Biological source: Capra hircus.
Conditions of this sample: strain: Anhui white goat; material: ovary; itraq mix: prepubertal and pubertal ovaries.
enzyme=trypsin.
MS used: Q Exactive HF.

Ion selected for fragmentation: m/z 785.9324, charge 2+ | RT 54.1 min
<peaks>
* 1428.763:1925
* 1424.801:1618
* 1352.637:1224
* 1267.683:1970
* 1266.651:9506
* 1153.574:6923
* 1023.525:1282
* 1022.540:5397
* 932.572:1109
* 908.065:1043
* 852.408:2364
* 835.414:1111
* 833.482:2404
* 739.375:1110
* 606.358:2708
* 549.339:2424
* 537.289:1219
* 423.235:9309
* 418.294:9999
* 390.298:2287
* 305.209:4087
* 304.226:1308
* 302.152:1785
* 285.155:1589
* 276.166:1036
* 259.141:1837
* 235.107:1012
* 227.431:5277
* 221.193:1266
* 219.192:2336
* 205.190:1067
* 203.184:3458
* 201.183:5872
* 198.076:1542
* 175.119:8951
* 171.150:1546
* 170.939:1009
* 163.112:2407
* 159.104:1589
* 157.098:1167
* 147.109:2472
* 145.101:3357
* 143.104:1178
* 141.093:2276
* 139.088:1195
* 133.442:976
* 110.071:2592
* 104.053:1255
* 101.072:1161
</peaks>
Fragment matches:
Imm-M: 104.053
y1: 175.119
y2-NH3: 259.141
y2: 276.166
int GIN: 285.155
int MGI: 302.152
a1: 390.298
b1: 418.294
y3: 423.235
b2: 549.339
b3: 606.358
b5: 833.482
y7: 852.408
b6: 932.572
y9: 1022.540
y10: 1153.574
Best candidate: [iTRAQ8plex]-LMGINVTDFTR [confident]
Mods: an iTRAQ 8-plex tag on the N-terminus; Molecular formula: C62[13C]7H115N18[15N]O20S; Theoretical neutral mass: 1569.8492 Da; Precursor mass error: +0.7 ppm; Protein: Myosin-11 (MYH11, A0A452E5B5); Protein positions: 384-394; Specificity: one end was not made by the enzyme; Residues the ladder does not order: T7-D8